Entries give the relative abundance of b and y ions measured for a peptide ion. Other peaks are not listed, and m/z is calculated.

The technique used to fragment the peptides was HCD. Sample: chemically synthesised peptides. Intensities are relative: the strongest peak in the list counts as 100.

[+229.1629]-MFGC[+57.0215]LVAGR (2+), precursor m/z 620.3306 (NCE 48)
175.119	100	y1
232.140	24	y2
303.178	30	y3
361.211	86	b1
402.246	16	y4
508.279	38	b2
515.330	11	y5
565.301	62	b3
675.361	6	y6
725.331	80	b4
732.382	12	y7
838.415	17	b5
879.451	11	y8
937.484	3	b6

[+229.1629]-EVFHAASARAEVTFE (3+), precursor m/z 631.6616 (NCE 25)
148.060	35	y1
295.129	50	y2
371.708	51	b4++
396.177	10	y3
407.226	35	b5++
442.745	24	b6++
599.830	8	b9++
605.350	24	b3
699.870	16	b11++
749.404	51	b12++
799.928	100	b13++
851.426	5	y7
873.462	39	b14++
1009.495	9	y9
1080.532	13	y10
1151.569	9	y11

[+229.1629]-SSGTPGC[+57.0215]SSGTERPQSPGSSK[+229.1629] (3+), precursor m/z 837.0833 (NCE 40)
317.202	47	b1
352.711	7	y5++
404.234	26	b2
461.256	49	b3
463.308	21	y2
550.340	12	y3
562.303	99	b4
586.833	20	y9++
607.361	19	y4
704.414	100	y5
716.378	17	b6
730.389	4	y12++
747.346	13	b13++
773.905	7	y13++
791.446	37	y6
817.421	9	y14++
876.408	14	b7
919.505	4	y7
925.947	11	y16++
963.440	7	b8
974.473	52	y17++
1016.557	68	y8
1050.472	8	b9
1053.508	13	y19++
1097.024	13	y20++
1107.494	7	b10
1172.658	6	y9
1337.584	12	b12
1947.939	10	y17